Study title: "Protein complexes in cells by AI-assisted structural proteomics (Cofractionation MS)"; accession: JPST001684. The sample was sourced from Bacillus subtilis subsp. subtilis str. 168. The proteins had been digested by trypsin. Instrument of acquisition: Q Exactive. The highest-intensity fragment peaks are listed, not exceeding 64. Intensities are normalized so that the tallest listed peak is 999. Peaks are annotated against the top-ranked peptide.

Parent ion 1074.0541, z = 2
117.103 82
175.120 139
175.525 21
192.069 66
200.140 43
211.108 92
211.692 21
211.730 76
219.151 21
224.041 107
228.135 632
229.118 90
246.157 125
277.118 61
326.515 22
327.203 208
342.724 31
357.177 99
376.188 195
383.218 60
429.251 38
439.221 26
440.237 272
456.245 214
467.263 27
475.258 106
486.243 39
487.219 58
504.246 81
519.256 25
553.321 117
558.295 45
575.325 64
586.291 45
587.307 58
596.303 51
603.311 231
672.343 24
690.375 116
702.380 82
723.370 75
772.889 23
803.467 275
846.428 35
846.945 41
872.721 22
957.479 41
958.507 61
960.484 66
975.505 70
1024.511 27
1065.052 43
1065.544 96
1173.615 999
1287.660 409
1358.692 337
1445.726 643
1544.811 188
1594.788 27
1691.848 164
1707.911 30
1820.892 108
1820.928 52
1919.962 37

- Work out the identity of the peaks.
  m/z 175.120: y1 +R
m/z 246.157: y2 +A
m/z 383.218: y3 +H
m/z 440.237: y4 +G
m/z 553.321: y5 +L
m/z 690.375: y6 +H
m/z 803.467: y7 +L
m/z 975.505: y9 +GD
m/z 1173.615: y11 +PT
m/z 587.307: y11^2
m/z 1287.660: y12 +N
m/z 1358.692: y13 +A
m/z 1445.726: y14 +S
m/z 723.370: y14^2
m/z 1544.811: y15 +V
m/z 772.889: y15^2
m/z 1691.848: y16 +F
m/z 846.428: y16^2
m/z 1820.892: y17 +E
m/z 1919.962: y18 +V
m/z 960.484: y18^2
m/z 1024.511: y19^2 +Q
m/z 228.135: b2 +VQ
m/z 327.203: b3 +V
m/z 456.245: b4 +E
m/z 603.311: b5 +F
m/z 702.380: b6 +V
m/z 1594.788: b15
m/z 211.108: b2-17
m/z 439.221: b4-17
m/z 586.291: b5-17
m/z 957.479: b9-17
m/z 200.140: a2
m/z 1065.052: parent-18^2
m/z 1065.544: parent-17^2
m/z 229.118: int VE
m/z 277.118: int EF
m/z 357.177: int QVE
m/z 376.188: int VEF
m/z 475.258: int VEFV
m/z 504.246: int QVEF

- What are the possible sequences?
  VQVEFVSANPTGDLHLGHAR
P(correct): 99%
Other contenders: none in contention